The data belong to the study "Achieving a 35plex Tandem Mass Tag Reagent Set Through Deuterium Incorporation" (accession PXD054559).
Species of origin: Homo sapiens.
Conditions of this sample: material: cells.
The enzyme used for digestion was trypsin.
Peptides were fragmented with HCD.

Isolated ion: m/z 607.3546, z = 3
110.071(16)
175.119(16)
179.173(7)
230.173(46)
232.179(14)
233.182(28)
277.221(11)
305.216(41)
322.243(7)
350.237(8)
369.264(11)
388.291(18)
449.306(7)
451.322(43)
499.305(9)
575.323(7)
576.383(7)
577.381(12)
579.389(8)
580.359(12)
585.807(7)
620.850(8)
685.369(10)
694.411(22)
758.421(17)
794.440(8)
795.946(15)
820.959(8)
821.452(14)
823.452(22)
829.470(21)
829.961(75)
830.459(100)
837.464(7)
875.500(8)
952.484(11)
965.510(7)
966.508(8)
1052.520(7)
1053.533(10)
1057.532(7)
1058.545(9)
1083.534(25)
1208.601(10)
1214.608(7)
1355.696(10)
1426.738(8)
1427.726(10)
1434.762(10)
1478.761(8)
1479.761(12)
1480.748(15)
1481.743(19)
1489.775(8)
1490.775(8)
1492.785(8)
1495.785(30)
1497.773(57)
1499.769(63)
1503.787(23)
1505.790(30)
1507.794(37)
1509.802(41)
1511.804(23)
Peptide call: [TMTpro]-K[TMTpro]MEENEK[TMTpro] (prob. 0.90)
Backbone bonds with an ion: 6 of 6 | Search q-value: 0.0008 | Species: Homo sapiens
Peak annotations:
451.322,y1
305.216,cleaved tag
1083.534,y6
694.411,y3
823.452,y4
580.359,y2
952.484,y5
369.264,b1++
685.369,b6++
499.305,b3++
620.850,b5++